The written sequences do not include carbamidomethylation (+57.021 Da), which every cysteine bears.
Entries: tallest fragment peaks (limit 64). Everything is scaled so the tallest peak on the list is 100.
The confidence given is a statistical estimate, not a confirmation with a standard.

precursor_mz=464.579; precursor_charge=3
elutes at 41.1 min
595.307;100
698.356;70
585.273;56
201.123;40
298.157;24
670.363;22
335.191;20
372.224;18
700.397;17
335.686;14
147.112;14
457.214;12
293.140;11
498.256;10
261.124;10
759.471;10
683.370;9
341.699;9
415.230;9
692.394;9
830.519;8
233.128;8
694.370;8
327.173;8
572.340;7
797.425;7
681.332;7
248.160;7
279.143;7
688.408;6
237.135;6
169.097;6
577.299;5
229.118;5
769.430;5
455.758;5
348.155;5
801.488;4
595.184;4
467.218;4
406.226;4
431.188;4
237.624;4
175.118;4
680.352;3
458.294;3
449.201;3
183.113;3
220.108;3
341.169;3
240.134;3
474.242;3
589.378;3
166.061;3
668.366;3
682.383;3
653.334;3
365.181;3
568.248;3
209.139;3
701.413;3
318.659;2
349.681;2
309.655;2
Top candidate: QRGDQLVPYSTK
Assignment confidence: 99%
Molecular formula: C60H98N18O20; Calculated monoisotopic mass: 1390.7205 Da; Bonds covered: 8 of 11; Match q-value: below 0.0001; Protein match: Transmembrane protein 43 (Tmem43, G3GS14); Location: 267-278; Protein's organism: Cricetulus griseus; Observed mass: 1390.715 Da
Fragment matches: y1 (147.112) | b4-H2O^2 (220.108) | internal PY-CO (233.128) | y2 (248.160) | internal PY (261.124) | b5^2 (293.140) | y5^2 (298.157) | y3 (335.191) | b6-NH3^2 (341.169) | internal PYS (348.155) | b6^2 (349.681) | internal PYST (449.201) | b4 (457.214) | y4 (498.256) | b5-NH3 (568.248) | y5-H2O (577.299) | b5 (585.273) | y5 (595.307) | a6 (670.363) | b6-H2O (680.352) | b6-NH3 (681.332) | y6 (694.370) | b6 (698.356) | a7 (769.430) | b7 (797.425)

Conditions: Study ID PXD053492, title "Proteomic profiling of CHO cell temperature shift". The analysed material came from Cricetulus griseus. Sample conditions: strain: CHO-K1 (monoclonal antibody producing); material: cells; medium: SFM-II; treatment: temperature shift to 31 °C. Protease for the digest: trypsin. Measured on Orbitrap Eclipse (HCD).